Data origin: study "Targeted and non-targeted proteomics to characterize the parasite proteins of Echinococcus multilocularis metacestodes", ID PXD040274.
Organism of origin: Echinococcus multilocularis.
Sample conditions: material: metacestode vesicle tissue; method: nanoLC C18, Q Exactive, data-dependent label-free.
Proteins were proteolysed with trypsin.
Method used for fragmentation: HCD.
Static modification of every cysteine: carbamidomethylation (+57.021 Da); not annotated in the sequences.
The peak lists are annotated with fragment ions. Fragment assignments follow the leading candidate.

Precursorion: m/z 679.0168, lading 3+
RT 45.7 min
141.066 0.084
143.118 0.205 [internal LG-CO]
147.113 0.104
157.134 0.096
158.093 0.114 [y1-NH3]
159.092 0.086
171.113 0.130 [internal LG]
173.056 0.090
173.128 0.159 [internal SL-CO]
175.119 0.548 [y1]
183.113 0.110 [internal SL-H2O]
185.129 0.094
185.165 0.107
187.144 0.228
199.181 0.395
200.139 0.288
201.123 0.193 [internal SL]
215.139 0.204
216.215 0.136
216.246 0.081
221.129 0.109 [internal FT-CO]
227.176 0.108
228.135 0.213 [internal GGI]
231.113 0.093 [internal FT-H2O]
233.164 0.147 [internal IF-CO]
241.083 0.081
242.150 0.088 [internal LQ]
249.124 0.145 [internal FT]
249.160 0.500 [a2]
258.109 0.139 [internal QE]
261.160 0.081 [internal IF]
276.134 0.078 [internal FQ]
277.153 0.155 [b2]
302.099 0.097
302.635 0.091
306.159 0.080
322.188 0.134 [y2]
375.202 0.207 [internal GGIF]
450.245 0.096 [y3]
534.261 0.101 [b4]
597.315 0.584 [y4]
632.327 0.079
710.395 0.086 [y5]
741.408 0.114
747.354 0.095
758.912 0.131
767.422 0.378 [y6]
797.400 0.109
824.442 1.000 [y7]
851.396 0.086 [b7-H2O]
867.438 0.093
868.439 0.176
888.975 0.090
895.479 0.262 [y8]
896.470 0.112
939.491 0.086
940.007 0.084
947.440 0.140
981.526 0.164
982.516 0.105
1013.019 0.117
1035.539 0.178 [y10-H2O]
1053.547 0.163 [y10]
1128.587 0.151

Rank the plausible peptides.
YLQEFTSLGTAGGIFQFR
How sure: confident
Other possibilities: none

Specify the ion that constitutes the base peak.
m/z: 824.442 | Ion: y7 | Description: the last 7 residues (GGIFQFR), charge 1+

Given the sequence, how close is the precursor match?
Error +3.7 ppm vs. calculated m/z 679.0143.